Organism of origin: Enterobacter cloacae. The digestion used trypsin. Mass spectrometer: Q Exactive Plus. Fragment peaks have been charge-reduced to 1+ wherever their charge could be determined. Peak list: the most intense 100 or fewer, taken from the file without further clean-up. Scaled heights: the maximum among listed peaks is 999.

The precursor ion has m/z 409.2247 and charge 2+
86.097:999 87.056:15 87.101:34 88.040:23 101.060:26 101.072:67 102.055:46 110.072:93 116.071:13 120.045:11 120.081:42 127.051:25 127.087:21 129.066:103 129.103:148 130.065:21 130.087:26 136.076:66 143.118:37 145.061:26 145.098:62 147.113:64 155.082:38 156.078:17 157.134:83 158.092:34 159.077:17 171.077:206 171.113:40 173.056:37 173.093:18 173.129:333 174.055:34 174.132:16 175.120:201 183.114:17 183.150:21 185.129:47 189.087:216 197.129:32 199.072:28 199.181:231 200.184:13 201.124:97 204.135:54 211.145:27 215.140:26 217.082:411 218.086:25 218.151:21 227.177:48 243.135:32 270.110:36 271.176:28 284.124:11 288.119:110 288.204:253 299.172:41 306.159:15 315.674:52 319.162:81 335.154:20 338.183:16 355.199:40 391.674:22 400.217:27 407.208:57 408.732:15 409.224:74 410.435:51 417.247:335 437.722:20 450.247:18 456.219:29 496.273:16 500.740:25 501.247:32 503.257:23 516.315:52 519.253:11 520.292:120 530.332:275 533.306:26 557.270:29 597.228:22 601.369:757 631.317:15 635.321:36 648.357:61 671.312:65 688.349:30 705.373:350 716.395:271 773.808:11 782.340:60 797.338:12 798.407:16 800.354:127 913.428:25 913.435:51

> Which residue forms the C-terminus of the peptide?
Arginine, R.

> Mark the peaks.
175.12 -> y1, 288.20 -> y2, 417.25 -> y3, 530.33 -> y4, 601.37 -> y5, 716.40 -> y6, 217.08 -> b2, 288.12 -> b3, 158.09 -> y1-17, 271.18 -> y2-17, 199.07 -> b2-18, 270.11 -> b3-18, 189.09 -> a2, 400.22 -> prec-18^2, 409.22 -> prec^2, 157.13 -> AI-28 internal, 185.13 -> AI internal, 215.14 -> IE-28 internal, 243.14 -> IE internal, 86.10 -> imm(L/I), 88.04 -> imm(D), 102.06 -> imm(E), 87.10 -> imm(L/I) isotope, 218.09 -> b2 isotope

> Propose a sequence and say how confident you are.
TDAIELR
Match probability: 99%

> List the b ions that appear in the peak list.
b2 and b3.

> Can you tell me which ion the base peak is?
m/z 86.097, ion imm(L/I), the immonium ion of leucine or isoleucine.

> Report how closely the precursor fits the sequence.
From the calculated m/z, 409.2243, an error of +0.9 ppm follows.